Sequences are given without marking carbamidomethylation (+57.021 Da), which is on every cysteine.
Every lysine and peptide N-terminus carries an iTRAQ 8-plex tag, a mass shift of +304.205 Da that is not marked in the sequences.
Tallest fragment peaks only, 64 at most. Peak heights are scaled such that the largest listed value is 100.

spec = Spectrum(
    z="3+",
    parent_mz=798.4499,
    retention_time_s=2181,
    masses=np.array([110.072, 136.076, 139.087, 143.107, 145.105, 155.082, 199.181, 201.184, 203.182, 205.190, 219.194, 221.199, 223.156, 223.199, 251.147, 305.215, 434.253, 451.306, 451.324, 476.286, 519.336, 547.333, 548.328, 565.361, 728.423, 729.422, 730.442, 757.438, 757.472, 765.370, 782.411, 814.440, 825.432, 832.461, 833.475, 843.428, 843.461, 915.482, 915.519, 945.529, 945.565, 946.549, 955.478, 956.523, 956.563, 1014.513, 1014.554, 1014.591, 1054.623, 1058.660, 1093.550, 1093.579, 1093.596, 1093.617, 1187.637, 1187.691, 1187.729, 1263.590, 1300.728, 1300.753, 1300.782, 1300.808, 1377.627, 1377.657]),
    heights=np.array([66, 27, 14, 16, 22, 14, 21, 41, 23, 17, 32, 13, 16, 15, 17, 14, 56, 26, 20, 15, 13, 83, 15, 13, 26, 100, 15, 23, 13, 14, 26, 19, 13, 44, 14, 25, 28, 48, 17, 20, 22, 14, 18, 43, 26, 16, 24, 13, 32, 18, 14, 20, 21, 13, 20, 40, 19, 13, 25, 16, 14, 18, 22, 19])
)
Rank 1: ELPSTLLELHLDYNK, 0.99
Error: -7.7 ppm
Intensity explained: 39%
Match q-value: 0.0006
Taxon: Felis catus
Observed mass: 2392.328 Da
Order not shown by the fragments: P3-T5
Peak identities: 547.333 (b2+) | 110.072 (imm H) | 434.253 (b1+) | 832.461 (b5+) | 956.523 (y5+) | 1187.691 (b8+) | 843.461 (y4+) | 136.076 (imm Y) | 728.423 (y3+) | 945.565 (b6+) | 1093.596 (y6+) | 451.324 (y1+) | 1058.660 (b7+) | 915.519 (y13-NH3++) | 1300.753 (b9+) | 548.328 (y2-NH3+) | 305.215 (tag ion) | 833.475 (b12++) | 565.361 (y2+) | 825.432 (y4-H2O+) | 519.336 (a2+)

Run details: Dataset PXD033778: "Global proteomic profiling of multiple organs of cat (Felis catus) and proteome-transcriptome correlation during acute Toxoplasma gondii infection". Sample from Felis catus. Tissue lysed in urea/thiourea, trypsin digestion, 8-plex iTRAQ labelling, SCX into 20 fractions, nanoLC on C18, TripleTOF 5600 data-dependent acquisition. Recorded for this sample: time: 7 days post-infection. Cleaved with trypsin. Instrument for these spectra: TripleTOF 5600.